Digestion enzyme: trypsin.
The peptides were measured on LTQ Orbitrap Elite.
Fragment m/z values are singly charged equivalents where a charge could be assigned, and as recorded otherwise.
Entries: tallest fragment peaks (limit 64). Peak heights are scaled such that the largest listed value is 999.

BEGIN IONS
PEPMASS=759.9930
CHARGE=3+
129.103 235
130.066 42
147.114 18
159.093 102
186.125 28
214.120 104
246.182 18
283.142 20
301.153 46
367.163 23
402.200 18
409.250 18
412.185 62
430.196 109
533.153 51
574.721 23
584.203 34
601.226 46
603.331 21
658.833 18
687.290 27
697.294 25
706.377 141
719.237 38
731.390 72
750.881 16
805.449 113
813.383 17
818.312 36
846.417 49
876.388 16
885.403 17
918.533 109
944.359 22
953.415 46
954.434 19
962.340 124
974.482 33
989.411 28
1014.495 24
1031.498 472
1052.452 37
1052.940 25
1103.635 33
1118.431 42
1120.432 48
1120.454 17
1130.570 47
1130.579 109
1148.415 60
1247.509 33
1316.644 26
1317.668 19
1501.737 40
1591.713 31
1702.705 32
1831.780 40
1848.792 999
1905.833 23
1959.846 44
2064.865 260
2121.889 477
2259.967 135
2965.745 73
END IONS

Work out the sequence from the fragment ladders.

The precursor at m/z 759.9930 with charge 3+ has a neutral mass of 2276.957 Da.

With water plus a proton (19.018) as the starting point, the y ladder from the C-terminus reads:
y1 147.114: +128.096 = K
y2 246.182: +99.068 = V
y3 409.250: +163.068 = Y
y5 603.331: +194.081 = possibly G + H (order not shown)
y? 731.390: +128.059 = possibly Q, or A + G (order not shown)
y? 846.417: +115.027 = D
y? 974.482: +128.065 = Q
y? 1031.498: +57.016 = G
y? 1130.570: +99.072 = V
y? 1316.644: +186.074 = W
y? 1591.713: +275.069 = possibly C(+57.02) + D (order not shown)
y? 1848.792: +257.079 = possibly C(+57.02) + P (order not shown)
y? 2064.865: +216.073 = possibly D + T, or E + S (order not shown)
y? 2121.889: +57.024 = G
Between the last y ion and the whole peptide (MH+): 156.08 = V with the terminal +57.02

b ions: N-terminus first, starting mass one proton (1.007):
b2 214.120: +213.113 = possibly G + R, or N + V (order not shown)
b3 301.153: +87.033 = S
b4 430.196: +129.043 = E
b6 687.290: +257.094 = possibly C(+57.02) + P, or E + Q (order not shown)
b8 962.340: +275.050 = possibly C(+57.02) + D (order not shown)
b9 1148.415: +186.075 = W

Reading, N- to C-terminus: [Carbamidomethyl]-VGSE<257.094><275.050>WVGQD<128.059><194.081>YVK (unresolved stretches are given as masses).

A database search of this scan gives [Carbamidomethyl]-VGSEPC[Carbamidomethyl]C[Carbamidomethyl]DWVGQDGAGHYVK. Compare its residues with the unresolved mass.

PC[Carbamidomethyl] weighs 257.083, for the gap of 257.094.
C[Carbamidomethyl]D weighs 275.058, for the gap of 275.050.
GA weighs 128.059, for the gap of 128.059.
GH weighs 194.080, for the gap of 194.081.
Whole peptide: calculated 2276.958 Da, measured 2276.957.

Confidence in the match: high
Peak identities: 129.103 [a1], 147.114 [y1], 159.093 [imm(W)], 186.125 [a2], 214.120 [b2], 246.182 [y2], 283.142 [b3-H2O], 301.153 [b3], 402.200 [a4], 409.250 [y3], 412.185 [b4-H2O], 430.196 [b4], 533.153 [internal PC[Carbamidomethyl]C[Carbamidomethyl]D], 603.331 [y5], 658.833 [y12 2+], 687.290 [b6], 719.237 [internal PC[Carbamidomethyl]C[Carbamidomethyl]DW], 731.390 [y7], 846.417 [y8], 962.340 [b8], 974.482 [y9], 989.411 [y17 2+], 1031.498 [y10], 1052.452 [y19-H2O 2+], 1052.940 [y19-NH3 2+], 1120.432 [a9], 1130.570 [y11], 1148.415 [b9], 1316.644 [y12], 1591.713 [y14], 1831.780 [y16-NH3], 1848.792 [y16], 1959.846 [y17-H2O], 2064.865 [y18], 2121.889 [y19]